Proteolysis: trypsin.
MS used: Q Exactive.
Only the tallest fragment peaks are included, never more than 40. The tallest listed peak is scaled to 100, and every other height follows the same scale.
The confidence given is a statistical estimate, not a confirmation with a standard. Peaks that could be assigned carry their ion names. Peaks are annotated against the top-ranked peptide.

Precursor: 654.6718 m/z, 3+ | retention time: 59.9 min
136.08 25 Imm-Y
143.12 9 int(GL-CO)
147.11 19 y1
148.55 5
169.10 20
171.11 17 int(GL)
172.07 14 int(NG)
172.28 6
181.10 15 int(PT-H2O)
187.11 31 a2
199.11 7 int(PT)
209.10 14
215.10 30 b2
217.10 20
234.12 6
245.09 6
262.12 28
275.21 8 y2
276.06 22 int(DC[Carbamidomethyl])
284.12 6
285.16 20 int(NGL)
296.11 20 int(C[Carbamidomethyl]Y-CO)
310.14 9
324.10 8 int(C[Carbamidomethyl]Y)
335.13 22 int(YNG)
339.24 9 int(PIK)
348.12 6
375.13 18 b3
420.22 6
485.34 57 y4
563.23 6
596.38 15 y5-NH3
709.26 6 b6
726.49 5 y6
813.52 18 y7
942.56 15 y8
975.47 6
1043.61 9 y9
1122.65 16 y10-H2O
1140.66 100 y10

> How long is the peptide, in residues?
Number of residues: 17.

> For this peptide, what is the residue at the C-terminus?
Lysine, written K.

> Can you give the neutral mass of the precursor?
Result 1960.994 Da; calc: (m/z − 1.00728) × 3.

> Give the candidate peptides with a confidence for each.
VDC[Carbamidomethyl]YNGLPTESLQPIKK (confidence 99%)

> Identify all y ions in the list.
y1, y2, y4, y6, y7, y8, y9 and y10.